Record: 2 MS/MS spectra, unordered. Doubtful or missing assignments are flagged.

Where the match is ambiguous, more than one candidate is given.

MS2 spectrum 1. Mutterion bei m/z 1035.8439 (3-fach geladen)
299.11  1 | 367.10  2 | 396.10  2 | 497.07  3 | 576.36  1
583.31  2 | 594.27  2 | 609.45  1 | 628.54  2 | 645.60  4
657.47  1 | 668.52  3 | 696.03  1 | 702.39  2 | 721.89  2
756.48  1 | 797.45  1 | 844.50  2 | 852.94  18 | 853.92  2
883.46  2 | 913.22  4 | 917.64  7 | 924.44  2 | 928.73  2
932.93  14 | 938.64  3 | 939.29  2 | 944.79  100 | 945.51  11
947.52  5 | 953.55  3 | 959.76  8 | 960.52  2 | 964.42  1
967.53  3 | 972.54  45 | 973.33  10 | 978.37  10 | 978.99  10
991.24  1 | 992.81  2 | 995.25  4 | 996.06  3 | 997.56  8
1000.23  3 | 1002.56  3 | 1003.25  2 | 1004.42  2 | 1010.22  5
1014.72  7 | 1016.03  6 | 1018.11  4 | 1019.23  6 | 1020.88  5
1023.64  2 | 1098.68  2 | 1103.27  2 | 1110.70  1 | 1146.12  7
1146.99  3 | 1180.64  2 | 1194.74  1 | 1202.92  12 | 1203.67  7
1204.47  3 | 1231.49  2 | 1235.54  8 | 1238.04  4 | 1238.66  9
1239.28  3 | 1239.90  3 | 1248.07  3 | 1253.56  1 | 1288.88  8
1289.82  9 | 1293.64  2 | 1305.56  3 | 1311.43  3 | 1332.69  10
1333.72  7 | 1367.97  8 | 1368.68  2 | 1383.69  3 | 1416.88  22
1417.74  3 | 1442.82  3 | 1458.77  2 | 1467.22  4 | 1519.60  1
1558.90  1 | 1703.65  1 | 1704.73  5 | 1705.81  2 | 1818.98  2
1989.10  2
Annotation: y15 1704.73 | y15^2 852.94 | y21^2 1146.12 | y22^2 +N 1202.92 | y23^2 +A 1238.66 | y25^2 +ST 1332.69 | y27^2 +PA 1416.88 | y27^3 944.79 | y28^2 +T 1467.22 | y28-H2O^3 972.54 | b15-H2O 1383.69 | y15+i 1705.81
Plausible peptides:
1) ATTPASTANSDVATIPTDTPLKEEN[+0.9840]EGFVK	50%
Neutral mass: 3104.510 Da

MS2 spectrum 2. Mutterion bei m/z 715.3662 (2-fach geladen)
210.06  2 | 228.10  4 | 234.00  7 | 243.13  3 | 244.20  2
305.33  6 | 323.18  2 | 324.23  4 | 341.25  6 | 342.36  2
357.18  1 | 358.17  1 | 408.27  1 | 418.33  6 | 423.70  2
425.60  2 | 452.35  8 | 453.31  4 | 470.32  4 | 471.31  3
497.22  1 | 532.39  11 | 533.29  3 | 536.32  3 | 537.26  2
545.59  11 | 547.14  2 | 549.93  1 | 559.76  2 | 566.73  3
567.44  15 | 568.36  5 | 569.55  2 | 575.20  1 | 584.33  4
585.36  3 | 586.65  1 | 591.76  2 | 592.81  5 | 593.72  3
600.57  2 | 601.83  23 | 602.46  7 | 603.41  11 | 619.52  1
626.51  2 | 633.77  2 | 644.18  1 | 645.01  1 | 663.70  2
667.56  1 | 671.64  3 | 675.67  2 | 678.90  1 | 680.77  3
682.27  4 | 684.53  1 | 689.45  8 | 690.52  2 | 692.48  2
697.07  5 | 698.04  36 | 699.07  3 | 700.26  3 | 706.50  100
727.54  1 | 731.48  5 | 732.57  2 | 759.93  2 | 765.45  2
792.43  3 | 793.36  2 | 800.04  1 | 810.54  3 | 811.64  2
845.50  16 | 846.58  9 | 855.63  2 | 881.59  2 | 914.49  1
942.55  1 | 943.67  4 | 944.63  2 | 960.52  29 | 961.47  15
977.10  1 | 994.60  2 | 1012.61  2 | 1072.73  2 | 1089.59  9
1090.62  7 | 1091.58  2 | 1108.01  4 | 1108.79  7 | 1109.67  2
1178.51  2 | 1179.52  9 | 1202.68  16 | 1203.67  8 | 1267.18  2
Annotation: y3 +ASK 305.33 | y4 +L 418.33 | y5 +N 532.39 | y6 +A 603.41 | y7 +Q 731.48 | y9 +NN[+0.9840] 960.52 | y10 +E 1089.59 | y10^2 545.59 | y11 +L 1202.68 | y11^2 601.83 | b2 +QV 228.10 | b3 +L 341.25 | b4 +E 470.32 | b5 +N 584.33 | b3-H2O 323.18 | b3-NH3 324.23 | b4-H2O 452.35 | b5-NH3 567.44 | b6-NH3 682.27 | b9-H2O 994.60 | b11-NH3 1179.52 | precursor-H2O^2 706.50 | y5+i 533.29 | b5-NH3+i 568.36 | y7+i 732.57 | y9+i 961.47 | y10+i 1090.62 | y11+i 1203.67
Plausible peptides:
1) QVLENN[+0.9840]QANLASK	55%
2) QVLEN[+0.9840]NQANLASK	40%
Neutral mass: 1428.718 Da

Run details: Biological source: Homo sapiens. The study identifies proteins that co-immunoprecipitate with the PI3K alpha complex in a breast carcinoma cell line. Lysates were immunoprecipitated with p110alpha plus p85alpha antibodies or control IgG, separated by SDS-PAGE, and a band above 170 kDa present only in the PI3K alpha immunoprecipitate was analysed. Recorded for this sample: strain: CAL-51; material: cell lysate immunoprecipitate; health: breast carcinoma; treatment: control IgG; extract: SDS-PAGE gel band above 170 kDa. Digestion protease: trypsin. Mass spectrometer: LTQ Orbitrap Elite. Fragments were measured at unit resolution, so match them within 0.5 m/z.